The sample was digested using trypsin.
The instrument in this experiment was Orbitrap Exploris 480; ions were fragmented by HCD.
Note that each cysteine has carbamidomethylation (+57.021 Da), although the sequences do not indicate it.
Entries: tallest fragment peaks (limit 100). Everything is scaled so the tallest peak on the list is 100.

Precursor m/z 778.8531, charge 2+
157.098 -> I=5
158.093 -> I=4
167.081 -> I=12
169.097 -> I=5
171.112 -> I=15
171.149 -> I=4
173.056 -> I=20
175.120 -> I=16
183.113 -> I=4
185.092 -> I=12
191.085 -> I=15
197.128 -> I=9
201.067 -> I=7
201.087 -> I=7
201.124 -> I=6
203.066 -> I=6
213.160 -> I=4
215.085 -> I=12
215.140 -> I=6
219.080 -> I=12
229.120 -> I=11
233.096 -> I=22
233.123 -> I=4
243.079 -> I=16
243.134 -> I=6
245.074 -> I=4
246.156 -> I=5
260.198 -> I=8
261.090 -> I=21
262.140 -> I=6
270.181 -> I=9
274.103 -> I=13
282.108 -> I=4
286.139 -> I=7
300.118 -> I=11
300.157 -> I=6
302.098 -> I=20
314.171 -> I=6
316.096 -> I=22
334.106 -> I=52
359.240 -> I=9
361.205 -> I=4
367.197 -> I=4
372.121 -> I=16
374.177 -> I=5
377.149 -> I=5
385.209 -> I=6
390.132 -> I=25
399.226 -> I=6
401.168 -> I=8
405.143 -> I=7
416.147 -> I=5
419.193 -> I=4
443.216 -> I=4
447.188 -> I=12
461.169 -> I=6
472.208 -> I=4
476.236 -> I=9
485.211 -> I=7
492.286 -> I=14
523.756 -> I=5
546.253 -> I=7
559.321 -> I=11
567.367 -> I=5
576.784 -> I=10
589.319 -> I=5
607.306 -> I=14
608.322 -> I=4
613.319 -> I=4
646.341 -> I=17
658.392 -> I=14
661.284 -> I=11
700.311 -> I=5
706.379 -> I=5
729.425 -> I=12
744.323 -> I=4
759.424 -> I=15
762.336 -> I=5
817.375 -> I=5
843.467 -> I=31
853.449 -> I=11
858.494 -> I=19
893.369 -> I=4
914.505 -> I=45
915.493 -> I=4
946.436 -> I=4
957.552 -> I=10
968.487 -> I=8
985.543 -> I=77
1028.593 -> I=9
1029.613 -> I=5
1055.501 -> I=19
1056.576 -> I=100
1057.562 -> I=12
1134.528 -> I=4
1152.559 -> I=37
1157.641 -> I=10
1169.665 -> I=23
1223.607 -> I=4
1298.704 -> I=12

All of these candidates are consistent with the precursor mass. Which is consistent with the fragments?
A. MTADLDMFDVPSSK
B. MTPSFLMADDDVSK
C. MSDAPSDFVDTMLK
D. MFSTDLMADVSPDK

The answer is C, MSDAPSDFVDTMLK.

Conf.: confident, 99%
Peak annotations: 191.085 [a2]; 201.067 [b2-H2O]; 219.080 [b2]; 260.198 [y2]; 274.103 [internal SDA]; 282.108 [internal PSD-H2O]; 300.118 [internal PSD]; 316.096 [b3-H2O]; 334.106 [b3]; 377.149 [a4]; 405.143 [b4]; 447.188 [internal PSDF]; 476.236 [y8-NH3++]; 492.286 [y4]; 546.253 [internal PSDFV]; 576.784 [y10++]; 607.306 [y5]; 661.284 [internal PSDFVD]; 706.379 [y6]; 853.449 [y7]; 968.487 [y8]; 1055.501 [y9]; 1152.559 [y10]; 1223.607 [y11]